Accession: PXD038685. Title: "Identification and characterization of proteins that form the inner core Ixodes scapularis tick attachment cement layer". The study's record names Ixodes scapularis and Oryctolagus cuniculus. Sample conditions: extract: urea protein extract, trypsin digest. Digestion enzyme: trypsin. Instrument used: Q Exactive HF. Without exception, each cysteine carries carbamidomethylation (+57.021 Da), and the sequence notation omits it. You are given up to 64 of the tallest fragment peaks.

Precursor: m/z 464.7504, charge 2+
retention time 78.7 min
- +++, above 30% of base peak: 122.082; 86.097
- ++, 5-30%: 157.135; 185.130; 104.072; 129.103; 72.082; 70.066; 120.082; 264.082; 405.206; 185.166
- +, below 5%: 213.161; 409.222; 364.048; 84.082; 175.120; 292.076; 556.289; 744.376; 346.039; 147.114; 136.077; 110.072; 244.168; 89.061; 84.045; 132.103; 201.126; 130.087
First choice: LASTFFSR, almost certain
Chemical formula: C43H65N11O12
Theoretical neutral mass: 927.4814 Da
Error: +5.2 ppm
Matched intensity: 36%
Measured neutral mass: 927.486 Da
Explained peaks: 86.097 (immonium L/I), 120.082 (immonium F), 157.135 (a2), 175.120 (y1), 185.130 (b2), 244.168 (a3), 409.222 (y3), 556.289 (y4), 744.376 (y6)